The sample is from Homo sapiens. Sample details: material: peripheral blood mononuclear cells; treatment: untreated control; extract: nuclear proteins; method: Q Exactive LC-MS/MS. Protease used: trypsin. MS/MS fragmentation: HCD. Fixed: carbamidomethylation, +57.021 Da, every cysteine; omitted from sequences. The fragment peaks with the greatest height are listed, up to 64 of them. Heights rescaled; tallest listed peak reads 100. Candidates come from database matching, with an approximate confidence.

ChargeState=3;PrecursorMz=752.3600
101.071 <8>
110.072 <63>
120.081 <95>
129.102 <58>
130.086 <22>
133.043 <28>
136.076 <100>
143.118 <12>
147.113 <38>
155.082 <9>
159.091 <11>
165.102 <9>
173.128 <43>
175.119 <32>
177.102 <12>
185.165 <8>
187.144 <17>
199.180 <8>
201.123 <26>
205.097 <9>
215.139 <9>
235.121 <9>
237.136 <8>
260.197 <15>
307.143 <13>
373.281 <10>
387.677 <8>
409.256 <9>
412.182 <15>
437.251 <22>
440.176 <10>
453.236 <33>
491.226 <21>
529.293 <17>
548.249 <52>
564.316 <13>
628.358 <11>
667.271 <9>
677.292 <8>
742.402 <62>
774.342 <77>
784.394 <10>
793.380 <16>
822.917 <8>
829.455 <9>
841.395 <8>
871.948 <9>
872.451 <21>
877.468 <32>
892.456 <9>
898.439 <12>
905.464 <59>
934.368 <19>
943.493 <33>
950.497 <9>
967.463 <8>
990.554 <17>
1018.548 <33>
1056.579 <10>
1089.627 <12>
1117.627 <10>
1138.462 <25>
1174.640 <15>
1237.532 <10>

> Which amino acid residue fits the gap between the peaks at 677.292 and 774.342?
Delta = 97.050; match: proline (P) (residue mass 97.053).

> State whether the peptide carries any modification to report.
No, none to report.

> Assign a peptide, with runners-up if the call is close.
#1 RVICVNYLVGFCPEGPSCK (confidence 90%)

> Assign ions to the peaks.
136.076 imm(Y); 120.081 b2-17^2; 774.342 y7; 742.402 b6; 905.464 b7; 129.102 y1-18; 548.249 y5; 147.113 y1; 1018.548 b8; 453.236 b7^2; 877.468 a7; 133.043 imm(C(cam)); 1138.462 y10; 130.086 y1-17; 491.226 y4; 934.368 y8; 990.554 a8; 529.293 b4; 1174.640 b10; 307.143 y2; 1089.627 a9; 177.102 int GF-28; 628.358 b5; 1117.627 b9; 1237.532 y11; 155.082 int GP; 205.097 int GF; 677.292 y6; 387.677 y7^2

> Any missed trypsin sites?
1 left uncut: after R1.

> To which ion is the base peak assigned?
Peak at m/z 136.076, assigned imm(Y): the immonium ion of tyrosine.